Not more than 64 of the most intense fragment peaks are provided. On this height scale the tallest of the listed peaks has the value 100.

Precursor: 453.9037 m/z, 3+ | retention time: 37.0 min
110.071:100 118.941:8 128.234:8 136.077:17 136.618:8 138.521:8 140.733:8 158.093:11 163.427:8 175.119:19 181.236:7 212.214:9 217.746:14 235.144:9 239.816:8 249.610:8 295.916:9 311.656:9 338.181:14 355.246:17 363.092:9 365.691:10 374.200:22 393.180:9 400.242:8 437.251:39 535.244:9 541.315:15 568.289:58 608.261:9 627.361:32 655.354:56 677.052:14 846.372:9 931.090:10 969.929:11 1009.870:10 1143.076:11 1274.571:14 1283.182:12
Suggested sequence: RVVEGNHMVYR
Confidence: very high, 99%
Modifications: none
Elemental formula: C58H94N20O16S
Calculated monoisotopic mass: 1358.6877 Da
Taxon: Homo sapiens
Observed mass: 1358.689 Da
Peak labels: Imm-H 110.071, Imm-Y 136.077, y1-NH3 158.093, y1 175.119, y2 338.181, b3 355.246, y3 437.251, b5 541.315, y4 568.289, a6 627.361, b6 655.354

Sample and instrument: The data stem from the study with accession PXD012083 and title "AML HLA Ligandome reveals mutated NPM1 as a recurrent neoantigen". This one is from Homo sapiens. Sample conditions: material: peripheral blood mononuclear cells; clinical group: acute myeloid leukemia; extract: HLA-bound peptides (immunoprecipitation). The samples were not digested with a protease. MS2 fragmentation method: HCD.